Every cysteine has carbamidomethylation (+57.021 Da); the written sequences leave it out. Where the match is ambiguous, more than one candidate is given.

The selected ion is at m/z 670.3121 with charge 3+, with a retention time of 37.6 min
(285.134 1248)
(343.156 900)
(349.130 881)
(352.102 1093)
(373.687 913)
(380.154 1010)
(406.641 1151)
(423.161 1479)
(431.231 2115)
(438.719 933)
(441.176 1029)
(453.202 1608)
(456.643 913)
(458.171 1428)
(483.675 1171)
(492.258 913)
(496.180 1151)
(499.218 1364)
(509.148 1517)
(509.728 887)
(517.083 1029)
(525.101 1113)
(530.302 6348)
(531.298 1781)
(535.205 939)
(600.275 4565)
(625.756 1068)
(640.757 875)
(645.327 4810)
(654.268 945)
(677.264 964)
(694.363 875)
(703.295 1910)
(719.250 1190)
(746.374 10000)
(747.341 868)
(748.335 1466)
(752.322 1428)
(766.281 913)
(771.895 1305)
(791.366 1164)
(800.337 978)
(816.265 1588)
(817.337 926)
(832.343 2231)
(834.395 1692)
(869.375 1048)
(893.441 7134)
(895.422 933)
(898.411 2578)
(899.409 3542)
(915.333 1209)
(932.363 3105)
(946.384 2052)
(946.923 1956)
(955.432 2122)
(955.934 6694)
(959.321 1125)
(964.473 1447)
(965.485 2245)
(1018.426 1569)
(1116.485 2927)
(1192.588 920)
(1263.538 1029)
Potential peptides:
  VNESSHYDLAFTDVHFK, 99%
Modified residues: none
Formula: C91H129N23O29
Calculated mass: 2007.9327 Da
Explained intensity: 44%
Backbone bonds with an ion: 11 of 16
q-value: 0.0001
Measured neutral mass: 2007.914 Da
Residues whose order the peaks leave open: S4-Y7, H15-K17
Fragment ions:
mz,ion
431.231,y3
530.302,y4
645.327,y5
746.374,y6
373.687,y6++
893.441,y7
964.473,y8
1192.588,y10
898.411,y15++
955.432,y16++
343.156,b3
817.337,b7
932.363,b8
1116.485,b10
1263.538,b11
946.923,y16-NH3++
915.333,b8-NH3
458.171,b8-NH3++
453.202,int(TDVH)

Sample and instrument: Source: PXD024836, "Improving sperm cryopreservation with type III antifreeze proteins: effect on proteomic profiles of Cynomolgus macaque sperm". The sample: organism: Macaca fascicularis; material: sperm. enzyme=trypsin. Mass spectrometer used: timsTOF Pro.